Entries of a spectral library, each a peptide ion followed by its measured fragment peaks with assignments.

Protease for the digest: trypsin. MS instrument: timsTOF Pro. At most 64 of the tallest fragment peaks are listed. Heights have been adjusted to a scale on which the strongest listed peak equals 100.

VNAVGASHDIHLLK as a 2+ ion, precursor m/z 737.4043
1265.243|18%
1260.679|41% "y12"
1215.609|13%
1101.532|60% "b11"
1093.609|21%
1091.521|20%
1090.667|14%
1090.587|100% "y10"
1033.544|17%
962.562|25%
962.535|24% "y8"
946.504|13%
945.476|12%
888.476|12%
863.427|16%
848.409|17%
833.454|13%
832.400|27%
831.404|25%
827.363|14%
774.382|16%
756.377|18%
729.400|85%
728.405|15% "precursor-H2O^2+"
719.320|25%
693.350|21%
690.153|19%
689.026|15%
687.883|16% "y13^2+"
630.846|36% "y12^2+"
622.346|23% "y12-NH3^2+"
620.604|22%
609.330|13%
607.810|46% "b12^2+"
595.844|16%
595.327|45% "y11^2+"
594.319|16%
586.327|20% "y11-H2O^2+"
567.242|13%
559.288|21%
551.772|43%
551.278|16% "b11^2+"
551.266|20%
549.773|16%
544.802|24%
542.757|15% "b11-NH3^2+"
517.791|16%
510.333|24% "y4"
496.248|14%
485.272|19%
468.176|13%
458.203|15%
455.203|14%
450.237|14%
445.215|22%
441.235|25% "b5"
439.261|24%
435.191|18%
373.273|43% "y3"
356.224|34%
286.159|14%
285.152|76% "b3"
260.196|34% "y2"
214.117|30% "b2"
Confidence in the match: confident